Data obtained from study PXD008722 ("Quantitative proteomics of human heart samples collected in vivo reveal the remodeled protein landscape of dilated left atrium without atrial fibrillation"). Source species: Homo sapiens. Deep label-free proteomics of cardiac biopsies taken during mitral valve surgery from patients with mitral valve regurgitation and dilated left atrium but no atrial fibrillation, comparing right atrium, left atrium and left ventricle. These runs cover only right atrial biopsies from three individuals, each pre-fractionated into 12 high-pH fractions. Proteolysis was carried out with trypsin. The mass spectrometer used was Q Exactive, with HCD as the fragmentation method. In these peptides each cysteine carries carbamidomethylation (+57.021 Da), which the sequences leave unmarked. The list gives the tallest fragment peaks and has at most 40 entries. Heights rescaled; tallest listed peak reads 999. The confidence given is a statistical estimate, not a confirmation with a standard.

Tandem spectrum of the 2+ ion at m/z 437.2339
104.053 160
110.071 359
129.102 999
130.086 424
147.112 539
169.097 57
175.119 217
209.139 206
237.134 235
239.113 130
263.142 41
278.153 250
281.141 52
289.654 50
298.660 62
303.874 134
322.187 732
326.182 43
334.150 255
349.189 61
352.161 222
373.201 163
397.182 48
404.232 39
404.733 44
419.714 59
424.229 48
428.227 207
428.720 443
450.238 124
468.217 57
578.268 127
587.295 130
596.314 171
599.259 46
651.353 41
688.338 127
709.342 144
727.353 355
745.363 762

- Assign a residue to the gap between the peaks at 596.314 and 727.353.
  The residue mass of methionine (M) is 131.040, which matches the gap of 131.039.

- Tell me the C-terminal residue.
  Residue: lysine (K).

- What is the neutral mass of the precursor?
  Evaluating 2 × (m/z − 1.00728) gives 872.453 Da.

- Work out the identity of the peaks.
  104.053: immonium M, 110.071: immonium H, 129.102: y1-18, 130.086: y1-17, 147.112: y1, 169.097: b2-17, 239.113: internal TH, 263.142: b5^2+, 278.153: y2, 289.654: b6-18^2+, 298.660: b6^2+, 349.189: y3, 397.182: internal GTHT, 424.229: b4, 428.227: precursor-18^2+, 428.720: precursor-17^2+, 450.238: y4, 587.295: y5, 596.314: b6, 688.338: y6, 709.342: b7-18, 727.353: b7, 745.363: y7

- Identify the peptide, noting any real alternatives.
  KGTHTAMK (prob. 99%)

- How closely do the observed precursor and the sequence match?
  The m/z calculates to 437.2342, so the error is -0.7 ppm.